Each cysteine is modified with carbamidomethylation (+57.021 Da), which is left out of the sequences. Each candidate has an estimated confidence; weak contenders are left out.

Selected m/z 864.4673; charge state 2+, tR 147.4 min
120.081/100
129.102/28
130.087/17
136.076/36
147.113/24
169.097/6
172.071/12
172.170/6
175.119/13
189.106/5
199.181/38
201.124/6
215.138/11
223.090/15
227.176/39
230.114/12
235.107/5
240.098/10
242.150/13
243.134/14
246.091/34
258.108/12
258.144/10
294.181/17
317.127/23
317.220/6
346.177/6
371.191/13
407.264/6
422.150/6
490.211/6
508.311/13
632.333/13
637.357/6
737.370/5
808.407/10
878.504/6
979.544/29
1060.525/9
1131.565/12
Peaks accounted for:
147.113: y1 +K
317.220: y3 +AV
632.333: y5 +WE
1060.525: y9
1131.565: y10 +A
227.176: b2 +LL
129.102: y1-H2O
130.087: y1-NH3
199.181: a2
258.108: int(AAD)
371.191: int(LEQ)
Candidate: LLLEQAADEIWEAVK [probable, 90%]
Elemental formula: C79H126N18O25; Precursor mass error: +3.4 ppm; Protein: Ubiquitin-like modifier-activating enzyme ATG7 (CPT2, A0ABI7XJM3); Neutral mass: 1726.920 Da; Order not fixed by the main ion series: L3-Q5, A7-I10, W11-E12, A13-V14

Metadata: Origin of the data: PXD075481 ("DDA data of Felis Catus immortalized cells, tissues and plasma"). This sample is of Felis catus origin. Experimental condition: material: brain tissue; health: healthy. The sample was digested using trypsin. Fragmentation by HCD; spectra measured on Q Exactive HF.